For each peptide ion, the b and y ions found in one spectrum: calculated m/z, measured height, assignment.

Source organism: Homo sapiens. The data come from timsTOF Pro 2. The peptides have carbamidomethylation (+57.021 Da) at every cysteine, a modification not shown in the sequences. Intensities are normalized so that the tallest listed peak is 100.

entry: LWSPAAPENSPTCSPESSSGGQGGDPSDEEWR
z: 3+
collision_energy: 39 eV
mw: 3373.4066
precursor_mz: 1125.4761
M/Z	I	Ion
555.293	100	b5
626.330	78	b6
1161.464	73	y22^2
734.310	60	y5
938.883	57	y18^2
1375.049	56	y26^2
852.425	52	b8
966.468	49	b9
918.395	42	y7
821.342	38	y6
1204.980	37	y23^2
723.382	35	b7
1053.500	34	b10
1498.663	29	b14
1033.422	29	y8
1411.631	27	b13
517.215	25	y8^2
1538.129	25	y30^2
1147.465	22	y10
//

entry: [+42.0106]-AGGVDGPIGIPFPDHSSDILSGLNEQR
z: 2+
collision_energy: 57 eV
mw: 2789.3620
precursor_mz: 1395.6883
M/Z	I	Ion
546.263	100	y4
442.193	73	b5
303.178	65	y2
709.352	49	b8
499.215	47	b6
1029.569	42	y9
803.401	39	y7
596.267	34	b7
766.373	32	b9
1455.719	30	y13
879.457	15	b10
//

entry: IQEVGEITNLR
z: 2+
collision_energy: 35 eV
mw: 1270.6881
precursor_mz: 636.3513
M/Z	I	Ion
802.442	100	y7
745.420	92	y6
616.378	74	y5
503.294	68	y4
242.150	67	b2
470.261	50	b4
371.193	42	b3
1030.553	40	y9
1158.611	31	y10
901.510	31	y8
656.325	20	b6
//

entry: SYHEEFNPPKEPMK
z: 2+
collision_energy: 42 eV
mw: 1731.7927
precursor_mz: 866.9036
M/Z	I	Ion
907.358	100	b7
375.206	92	y3
504.249	86	y4
826.449	75	y7
1358.601	67	b11
517.204	52	b4
1087.560	49	y9
646.247	45	b5
940.492	45	y8
729.396	17	y6
//

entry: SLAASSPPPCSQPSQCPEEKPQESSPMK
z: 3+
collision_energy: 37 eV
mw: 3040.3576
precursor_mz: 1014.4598
M/Z	I	Ion
580.784	100	y10^2
517.262	89	b6
1183.541	68	b12
1263.059	49	y22^2
1350.091	46	y24^2
430.230	29	b5
//

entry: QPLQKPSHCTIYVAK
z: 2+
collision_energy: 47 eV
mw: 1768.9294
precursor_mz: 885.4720
M/Z	I	Ion
317.218	100	y3
1303.683	98	y11
595.356	90	b5
480.282	82	y4
1175.588	82	y10
339.203	79	b3
467.261	73	b4
1177.578	65	b10
694.413	62	y6
1544.825	60	y13
1431.741	51	y12
//

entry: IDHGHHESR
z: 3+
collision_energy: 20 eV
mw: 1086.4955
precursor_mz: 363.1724
M/Z	I	Ion
487.713	100	y8^2
361.670	53	y6^2
264.630	47	y4^2
262.151	46	y2
391.194	35	y3
430.200	34	y7^2
560.258	34	b5
366.177	32	b3
528.253	30	y4
722.333	20	y6
//

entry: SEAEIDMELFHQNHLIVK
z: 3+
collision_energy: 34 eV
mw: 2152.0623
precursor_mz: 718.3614
M/Z	I	Ion
868.961	100	y14^2
288.119	71	b3
969.001	71	y16^2
689.385	63	y11^2
472.349	62	y4
609.408	60	y5
754.906	60	y12^2
530.246	50	b5
812.419	48	y13^2
933.483	47	y15^2
1135.637	45	y9
417.162	42	b4
988.569	34	y8
//

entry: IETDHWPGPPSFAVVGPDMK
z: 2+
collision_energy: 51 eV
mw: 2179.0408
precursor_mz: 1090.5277
M/Z	I	Ion
782.347	100	b6
646.323	79	y6
278.153	64	y2
879.400	59	b7
459.209	50	b4
936.421	50	b8
596.267	43	b5
816.428	27	y8
1130.526	21	b10
547.254	19	y5
745.391	14	y7
1398.709	14	y14
//

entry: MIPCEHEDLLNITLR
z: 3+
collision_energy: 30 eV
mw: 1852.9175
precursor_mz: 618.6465
M/Z	I	Ion
502.335	100	y4
676.862	73	y11^2
805.404	70	y13^2
612.341	63	y10^2
842.546	62	y7
616.378	56	y5
389.251	46	y3
729.462	40	y6
1086.615	35	y9
957.573	30	y8
1352.717	28	y11
//

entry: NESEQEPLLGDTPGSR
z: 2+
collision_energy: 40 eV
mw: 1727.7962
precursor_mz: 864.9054
M/Z	I	Ion
588.226	100	b5
689.321	96	y7
416.225	90	y4
517.273	85	y5
802.405	83	y8
717.269	58	b6
927.405	54	b8
1141.585	43	y11
1012.542	39	y10
814.321	26	b7
//

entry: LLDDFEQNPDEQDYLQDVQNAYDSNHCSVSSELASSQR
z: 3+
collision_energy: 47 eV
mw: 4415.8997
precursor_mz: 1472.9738
M/Z	I	Ion
548.279	100	y5
1429.636	94	y25^2
477.242	92	y4
1056.456	83	y19^2
975.442	67	b8
1316.564	44	b11
1291.562	28	y23^2
//